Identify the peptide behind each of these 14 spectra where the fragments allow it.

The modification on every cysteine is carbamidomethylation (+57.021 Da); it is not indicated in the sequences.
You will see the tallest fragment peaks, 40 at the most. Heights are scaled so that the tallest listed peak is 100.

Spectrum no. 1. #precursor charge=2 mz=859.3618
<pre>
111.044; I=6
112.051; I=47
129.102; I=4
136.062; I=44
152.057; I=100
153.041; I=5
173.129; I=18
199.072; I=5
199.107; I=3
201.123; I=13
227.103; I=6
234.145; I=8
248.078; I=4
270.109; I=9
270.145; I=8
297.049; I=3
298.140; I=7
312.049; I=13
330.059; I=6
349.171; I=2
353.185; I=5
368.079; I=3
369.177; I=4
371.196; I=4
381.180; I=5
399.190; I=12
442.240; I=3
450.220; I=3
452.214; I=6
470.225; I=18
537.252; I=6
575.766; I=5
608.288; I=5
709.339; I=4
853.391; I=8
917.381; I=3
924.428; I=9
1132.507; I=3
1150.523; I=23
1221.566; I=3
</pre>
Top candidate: TVS[Phospho]EAPEAGSTASTDSK - 95%
Matched peaks:
mz,ion
234.15,y(2)
349.17,y(3)
450.22,y(4)
537.25,y(5)
608.29,y(6)
709.34,y(7)
853.39,y(9)
924.43,y(10)
1150.52,y(12)
575.77,y(12)^2
1221.57,y(13)
201.12,b(2)
129.10,y(1)-H2O
1132.51,y(12)-H2O
270.15,b(3)-H3PO4
399.19,b(4)-H3PO4
470.23,b(5)-H3PO4
173.13,a(2)
298.14,int. EAP
369.18,int. APEA

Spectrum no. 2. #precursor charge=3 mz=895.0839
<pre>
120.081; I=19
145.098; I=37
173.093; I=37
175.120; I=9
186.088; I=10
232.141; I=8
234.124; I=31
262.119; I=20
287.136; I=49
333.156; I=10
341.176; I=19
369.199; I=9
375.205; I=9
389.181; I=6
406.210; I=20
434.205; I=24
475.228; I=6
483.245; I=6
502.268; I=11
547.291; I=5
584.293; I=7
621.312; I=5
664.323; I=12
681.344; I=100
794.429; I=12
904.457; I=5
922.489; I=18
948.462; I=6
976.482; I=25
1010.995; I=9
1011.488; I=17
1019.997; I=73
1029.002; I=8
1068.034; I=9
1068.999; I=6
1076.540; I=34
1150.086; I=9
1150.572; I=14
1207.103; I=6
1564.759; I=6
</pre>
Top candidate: TANFLSGSSRPQS[Phospho]SGGFGAIPTNHGR - 45%; or TANFLSGSSRPQSS[Phospho]GGFGAIPTNHGR - 40%; or TANFLSGSS[Phospho]RPQSSGGFGAIPTNHGR - 15%
The fragments leave the site open.
Matched peaks (top candidate):
mz,ion
175.12,y(1)
232.14,y(2)
369.20,y(3)
483.25,y(4)
584.29,y(5)
681.34,y(6)
341.18,y(6)^2
794.43,y(7)
922.49,y(9)
173.09,b(2)
287.14,b(3)
434.21,b(4)
547.29,b(5)
664.32,y(6)-NH3
1564.76,y(16)-H3PO4
976.48,y(20)-H3PO4^2
1020.00,y(21)-H3PO4^2
1076.54,y(22)-H3PO4^2
1150.09,y(23)-H3PO4^2
1207.10,y(24)-H3PO4^2
145.10,a(2)
406.21,a(4)
186.09,int. AN
234.12,int. NF-CO
262.12,int. NF
333.16,int. ANF
375.21,int. NFL
120.08,imm F

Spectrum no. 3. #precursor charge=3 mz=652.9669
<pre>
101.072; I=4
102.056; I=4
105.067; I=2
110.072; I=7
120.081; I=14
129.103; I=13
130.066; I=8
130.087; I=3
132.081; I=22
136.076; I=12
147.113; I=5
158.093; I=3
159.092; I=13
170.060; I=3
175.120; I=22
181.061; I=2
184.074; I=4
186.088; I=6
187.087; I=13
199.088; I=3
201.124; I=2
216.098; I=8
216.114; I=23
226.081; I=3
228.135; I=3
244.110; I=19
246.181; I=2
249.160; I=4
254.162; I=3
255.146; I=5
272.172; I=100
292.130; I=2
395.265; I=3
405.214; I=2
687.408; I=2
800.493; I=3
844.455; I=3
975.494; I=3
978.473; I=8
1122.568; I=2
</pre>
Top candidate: GWENANYFMSELKDPR - 90%
Matched peaks:
mz,ion
175.12,y(1)
272.17,y(2)
844.46,y(7)
975.49,y(8)
1122.57,y(9)
244.11,b(2)
158.09,y(1)-NH3
254.16,y(2)-H2O
255.15,y(2)-NH3
216.11,a(2)
186.09,int. NA
102.06,imm E
120.08,imm F
136.08,imm Y
159.09,imm W

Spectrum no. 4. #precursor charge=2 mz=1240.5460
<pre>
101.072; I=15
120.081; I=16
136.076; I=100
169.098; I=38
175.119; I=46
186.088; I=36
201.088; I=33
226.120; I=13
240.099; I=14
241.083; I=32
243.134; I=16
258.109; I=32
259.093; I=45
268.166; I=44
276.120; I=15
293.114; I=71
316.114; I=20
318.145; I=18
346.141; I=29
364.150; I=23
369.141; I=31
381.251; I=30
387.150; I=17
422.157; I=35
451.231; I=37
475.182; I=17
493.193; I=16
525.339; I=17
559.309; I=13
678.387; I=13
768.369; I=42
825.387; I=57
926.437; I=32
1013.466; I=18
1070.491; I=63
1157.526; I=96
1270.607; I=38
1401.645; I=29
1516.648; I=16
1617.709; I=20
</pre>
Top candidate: EAYEEQLTDMLSGSTGPGYFER - 99%
Matched peaks:
mz,ion
175.12,y(1)
451.23,y(3)
768.37,y(6)
825.39,y(7)
926.44,y(8)
1013.47,y(9)
1070.49,y(10)
1157.53,y(11)
1270.61,y(12)
1401.65,y(13)
1617.71,y(15)
201.09,b(2)
364.15,b(3)
493.19,b(4)
346.14,b(3)-H2O
475.18,b(4)-H2O
240.10,int. EQ-H2O
241.08,int. EE-H2O
258.11,int. EQ
259.09,int. EE
293.11,int. YE
318.15,int. PGY
369.14,int. EEQ-H2O
387.15,int. EEQ
422.16,int. YEE
101.07,imm Q
120.08,imm F
136.08,imm Y

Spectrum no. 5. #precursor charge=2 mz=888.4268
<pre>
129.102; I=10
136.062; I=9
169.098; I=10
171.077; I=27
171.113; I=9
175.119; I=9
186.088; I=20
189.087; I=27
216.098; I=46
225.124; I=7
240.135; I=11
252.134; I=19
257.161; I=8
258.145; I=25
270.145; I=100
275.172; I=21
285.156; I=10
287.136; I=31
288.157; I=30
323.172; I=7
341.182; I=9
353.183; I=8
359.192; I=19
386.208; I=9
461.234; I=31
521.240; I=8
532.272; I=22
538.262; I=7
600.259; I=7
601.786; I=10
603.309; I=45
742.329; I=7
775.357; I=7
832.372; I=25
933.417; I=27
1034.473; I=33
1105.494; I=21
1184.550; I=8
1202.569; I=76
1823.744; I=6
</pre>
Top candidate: STVANTPATTGGDAAGEQK - 99%
Matched peaks:
mz,ion
275.17,y(2)
461.23,y(4)
532.27,y(5)
603.31,y(6)
775.36,y(8)
832.37,y(9)
933.42,y(10)
1034.47,y(11)
1202.57,y(13)
601.79,y(13)^2
189.09,b(2)
288.16,b(3)
359.19,b(4)
129.10,y(1)-H2O
257.16,y(2)-H2O
258.15,y(2)-NH3
386.21,y(3)-H2O
1184.55,y(13)-H2O
171.08,b(2)-H2O
270.15,b(3)-H2O
341.18,b(4)-H2O
169.10,int. PA
171.11,int. VA
186.09,int. AN
216.10,int. NT
285.16,int. VAN
287.14,int. ANT

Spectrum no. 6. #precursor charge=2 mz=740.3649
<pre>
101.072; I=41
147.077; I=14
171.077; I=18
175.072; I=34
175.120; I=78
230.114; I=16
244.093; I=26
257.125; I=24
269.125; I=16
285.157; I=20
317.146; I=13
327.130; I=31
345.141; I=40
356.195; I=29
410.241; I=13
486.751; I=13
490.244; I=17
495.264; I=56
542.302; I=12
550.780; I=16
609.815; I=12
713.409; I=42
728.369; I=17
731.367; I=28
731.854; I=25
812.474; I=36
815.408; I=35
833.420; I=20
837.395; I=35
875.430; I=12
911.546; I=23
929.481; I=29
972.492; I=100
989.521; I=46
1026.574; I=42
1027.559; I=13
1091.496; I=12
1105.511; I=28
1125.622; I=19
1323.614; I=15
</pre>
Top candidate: SSSTQPFGEEVRR - 90%
Matched peaks:
mz,ion
175.12,y(1)
989.52,y(8)
495.26,y(8)^2
609.82,y(10)^2
175.07,b(2)
542.30,y(4)-NH3
728.37,y(6)-NH3
972.49,y(8)-NH3
486.75,y(8)-NH3^2
550.78,y(9)-NH3^2
244.09,b(3)-H2O
345.14,b(4)-H2O
147.08,a(2)
731.37,parent-H2O^2
731.85,parent-NH3^2
230.11,int. TQ
317.15,int. STQ
101.07,imm Q

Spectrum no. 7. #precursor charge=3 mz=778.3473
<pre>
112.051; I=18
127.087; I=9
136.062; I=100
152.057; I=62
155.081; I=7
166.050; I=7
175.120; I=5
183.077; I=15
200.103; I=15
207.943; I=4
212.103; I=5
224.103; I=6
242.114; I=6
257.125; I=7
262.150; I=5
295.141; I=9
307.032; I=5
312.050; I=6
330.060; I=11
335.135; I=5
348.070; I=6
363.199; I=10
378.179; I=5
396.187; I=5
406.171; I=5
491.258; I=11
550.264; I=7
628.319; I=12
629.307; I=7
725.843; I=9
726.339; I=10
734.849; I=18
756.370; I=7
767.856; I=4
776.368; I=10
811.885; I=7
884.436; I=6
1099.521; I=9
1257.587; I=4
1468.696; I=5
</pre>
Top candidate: AQGPSATAT[Phospho]PNSASQQQHQTSR - 98%
Matched peaks:
mz,ion
175.12,y(1)
262.15,y(2)
363.20,y(3)
491.26,y(4)
628.32,y(5)
756.37,y(6)
884.44,y(7)
1099.52,y(9)
550.26,y(9)^2
1257.59,y(11)
629.31,y(11)^2
1468.70,y(13)
734.85,y(13)^2
200.10,b(2)
257.13,b(3)
725.84,y(13)-H2O^2
726.34,y(13)-NH3^2
776.37,y(14)-H3PO4^2
811.89,y(15)-H3PO4^2
183.08,b(2)-NH3
224.10,int. GPS-H2O
242.11,int. GPS

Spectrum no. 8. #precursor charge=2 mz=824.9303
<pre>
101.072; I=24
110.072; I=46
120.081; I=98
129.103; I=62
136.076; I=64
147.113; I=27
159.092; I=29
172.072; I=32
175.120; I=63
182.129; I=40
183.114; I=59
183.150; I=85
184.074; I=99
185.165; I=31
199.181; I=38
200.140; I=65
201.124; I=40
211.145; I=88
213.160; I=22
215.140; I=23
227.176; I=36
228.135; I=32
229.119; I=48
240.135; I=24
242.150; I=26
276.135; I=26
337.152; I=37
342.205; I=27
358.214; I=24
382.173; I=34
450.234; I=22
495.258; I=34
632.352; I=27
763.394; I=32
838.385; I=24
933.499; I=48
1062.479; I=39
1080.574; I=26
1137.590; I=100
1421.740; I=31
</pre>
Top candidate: QVGNIGFGLMGLTWR - 99%
Matched peaks:
mz,ion
175.12,y(1)
632.35,y(5)
763.39,y(6)
933.50,y(8)
1080.57,y(9)
1137.59,y(10)
1421.74,y(13)
228.14,b(2)
382.17,b(4)-NH3
495.26,b(5)-NH3
101.07,a(1)
200.14,a(2)
120.08,imm F
159.09,imm W

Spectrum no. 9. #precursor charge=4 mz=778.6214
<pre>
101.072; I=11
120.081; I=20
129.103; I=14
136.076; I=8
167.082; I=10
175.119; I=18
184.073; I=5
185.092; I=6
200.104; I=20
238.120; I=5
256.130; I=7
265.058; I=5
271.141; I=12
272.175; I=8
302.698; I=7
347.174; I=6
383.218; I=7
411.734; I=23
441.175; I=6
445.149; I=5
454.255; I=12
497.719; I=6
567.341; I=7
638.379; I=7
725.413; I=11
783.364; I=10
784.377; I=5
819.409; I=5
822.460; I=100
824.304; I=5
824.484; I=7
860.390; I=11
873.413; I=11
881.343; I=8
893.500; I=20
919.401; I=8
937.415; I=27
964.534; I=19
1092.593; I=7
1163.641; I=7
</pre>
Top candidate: KTMM[Oxidation]DGGSLPS[Phospho]PTYTATIAQAAPSAIAAHR - 40%; or KTM[Oxidation]MDGGSLPS[Phospho]PTYTATIAQAAPSAIAAHR - 30%; or KTM[Oxidation]MDGGSLPSPT[Phospho]YTATIAQAAPSAIAAHR - 5%; or KTM[Oxidation]MDGGSLPSPTYT[Phospho]ATIAQAAPSAIAAHR - 5%
The fragments leave the site open.
Matched peaks (top candidate):
mz,ion
175.12,y(1)
383.22,y(3)
454.26,y(4)
567.34,y(5)
638.38,y(6)
725.41,y(7)
822.46,y(8)
411.73,y(8)^2
893.50,y(9)
964.53,y(10)
1092.59,y(11)
1163.64,y(12)
937.42,b(9)
873.41,b(9)-CH4SO
919.40,b(9)-H2O
783.36,b(15)-H3PO4^2
167.08,int. PS-H2O
185.09,int. PS
200.10,int. AQ
238.12,int. APS-H2O
256.13,int. APS
265.06,int. PS[Phospho]
271.14,int. AQA
101.07,imm Q
136.08,imm Y

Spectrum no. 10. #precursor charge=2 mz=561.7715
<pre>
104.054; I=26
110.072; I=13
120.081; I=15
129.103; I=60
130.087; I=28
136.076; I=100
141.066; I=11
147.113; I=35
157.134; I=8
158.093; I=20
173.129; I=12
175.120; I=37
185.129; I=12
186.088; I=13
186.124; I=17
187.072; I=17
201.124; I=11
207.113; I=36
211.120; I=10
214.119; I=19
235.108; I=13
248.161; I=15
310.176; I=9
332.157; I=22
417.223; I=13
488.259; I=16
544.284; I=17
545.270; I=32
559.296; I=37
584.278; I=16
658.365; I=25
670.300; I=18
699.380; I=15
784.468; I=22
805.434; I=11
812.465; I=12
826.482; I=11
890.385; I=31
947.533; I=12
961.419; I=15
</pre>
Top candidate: GEMFVAAGANR - 99%
Matched peaks:
mz,ion
175.12,y(1)
417.22,y(4)
488.26,y(5)
559.30,y(6)
658.37,y(7)
805.43,y(8)
187.07,b(2)
158.09,y(1)-NH3
104.05,imm M
120.08,imm F

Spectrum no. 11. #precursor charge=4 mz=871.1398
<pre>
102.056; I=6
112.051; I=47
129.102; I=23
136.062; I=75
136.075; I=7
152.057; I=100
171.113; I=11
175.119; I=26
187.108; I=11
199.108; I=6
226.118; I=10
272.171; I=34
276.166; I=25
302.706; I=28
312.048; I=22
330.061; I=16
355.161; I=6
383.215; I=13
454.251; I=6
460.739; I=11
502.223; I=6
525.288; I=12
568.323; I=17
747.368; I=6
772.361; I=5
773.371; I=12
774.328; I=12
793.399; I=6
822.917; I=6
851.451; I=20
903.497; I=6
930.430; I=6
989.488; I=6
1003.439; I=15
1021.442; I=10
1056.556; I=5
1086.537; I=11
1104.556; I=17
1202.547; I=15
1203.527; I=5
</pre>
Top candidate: KQSSTASDESVEAVSPTSSAGGTDPSS[Phospho]PTQAAAHR - 60%
Matched peaks:
mz,ion
175.12,y(1)
383.22,y(3)
454.25,y(4)
525.29,y(5)
851.45,y(8)
1202.55,y(11)
1021.44,b(10)
460.74,y(9)-H3PO4^2
1104.56,y(11)-H3PO4
1003.44,b(10)-H2O
502.22,b(10)-H2O^2
102.06,imm E

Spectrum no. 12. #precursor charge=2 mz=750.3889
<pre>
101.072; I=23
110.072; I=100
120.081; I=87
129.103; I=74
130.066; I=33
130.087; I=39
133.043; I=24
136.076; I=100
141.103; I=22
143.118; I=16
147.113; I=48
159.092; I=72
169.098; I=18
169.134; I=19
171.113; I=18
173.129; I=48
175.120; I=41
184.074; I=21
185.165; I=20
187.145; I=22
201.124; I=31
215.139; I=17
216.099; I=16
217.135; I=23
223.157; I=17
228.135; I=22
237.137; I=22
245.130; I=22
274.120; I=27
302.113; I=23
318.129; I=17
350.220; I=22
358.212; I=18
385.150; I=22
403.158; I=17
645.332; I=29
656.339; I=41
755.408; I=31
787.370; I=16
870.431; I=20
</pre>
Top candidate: TTDWVHVTNWIK - 50%; or DWTIIDVPPGTER via the M+1 peak - 10%
The evidence is split between these peptides.
Matched peaks (top candidate):
mz,ion
147.11,y(1)
318.13,b(3)
129.10,y(1)-H2O
130.09,y(1)-NH3
385.15,int. TDW-H2O
403.16,int. TDW
110.07,imm H
159.09,imm W

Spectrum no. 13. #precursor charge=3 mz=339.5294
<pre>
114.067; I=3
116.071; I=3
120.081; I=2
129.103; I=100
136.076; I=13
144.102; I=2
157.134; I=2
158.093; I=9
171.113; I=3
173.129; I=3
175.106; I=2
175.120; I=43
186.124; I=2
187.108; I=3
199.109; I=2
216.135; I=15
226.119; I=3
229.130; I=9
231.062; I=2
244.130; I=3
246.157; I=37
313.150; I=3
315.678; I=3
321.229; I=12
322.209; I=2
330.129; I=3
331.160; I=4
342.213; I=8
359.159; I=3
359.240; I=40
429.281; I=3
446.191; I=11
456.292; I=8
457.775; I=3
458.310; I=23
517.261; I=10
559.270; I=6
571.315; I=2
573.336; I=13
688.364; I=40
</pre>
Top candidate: LSKDDVLAR - 99%
Matched peaks:
mz,ion
175.12,y(1)
246.16,y(2)
359.24,y(3)
458.31,y(4)
573.34,y(5)
688.36,y(6)
559.27,b(5)
158.09,y(1)-NH3
229.13,y(2)-NH3
342.21,y(3)-NH3
173.13,a(2)
216.14,int. SK
231.06,int. DD
244.13,int. KD
313.15,int. SKD-H2O
330.13,int. DDV
331.16,int. SKD
359.16,int. KDD
446.19,int. SKDD

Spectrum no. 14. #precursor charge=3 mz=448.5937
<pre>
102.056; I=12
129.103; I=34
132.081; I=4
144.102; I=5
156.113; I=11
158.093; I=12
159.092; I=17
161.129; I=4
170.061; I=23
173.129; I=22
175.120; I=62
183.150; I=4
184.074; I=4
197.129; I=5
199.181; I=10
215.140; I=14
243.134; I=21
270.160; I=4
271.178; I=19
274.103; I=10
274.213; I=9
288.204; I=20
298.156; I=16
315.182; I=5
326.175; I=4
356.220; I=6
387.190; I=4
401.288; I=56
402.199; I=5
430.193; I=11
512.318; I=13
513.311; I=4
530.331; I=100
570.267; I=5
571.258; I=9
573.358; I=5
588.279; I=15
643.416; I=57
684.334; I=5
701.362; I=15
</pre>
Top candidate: WKGSEILELLR - 99%
Matched peaks:
mz,ion
175.12,y(1)
288.20,y(2)
401.29,y(3)
530.33,y(4)
643.42,y(5)
315.18,b(2)
158.09,b(2)^2
588.28,b(5)
701.36,b(6)
271.18,y(2)-NH3
512.32,y(4)-H2O
298.16,b(2)-NH3
570.27,b(5)-H2O
571.26,b(5)-NH3
684.33,b(6)-NH3
215.14,int. EI-CO
243.13,int. EI
274.10,int. GSE
356.22,int. EIL
387.19,int. GSEI
402.20,int. KGSE
102.06,imm E
159.09,imm W

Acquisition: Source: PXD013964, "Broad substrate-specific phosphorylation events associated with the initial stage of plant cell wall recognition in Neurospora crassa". The sample originates from Neurospora crassa. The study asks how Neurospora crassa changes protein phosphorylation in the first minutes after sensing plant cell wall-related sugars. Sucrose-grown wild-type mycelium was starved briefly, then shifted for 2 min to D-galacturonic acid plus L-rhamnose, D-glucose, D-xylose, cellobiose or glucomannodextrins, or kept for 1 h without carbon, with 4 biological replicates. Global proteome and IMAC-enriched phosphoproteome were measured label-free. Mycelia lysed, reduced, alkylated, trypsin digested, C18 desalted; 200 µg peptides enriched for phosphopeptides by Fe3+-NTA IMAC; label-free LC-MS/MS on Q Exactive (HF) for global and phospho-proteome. Proteins were proteolysed with trypsin.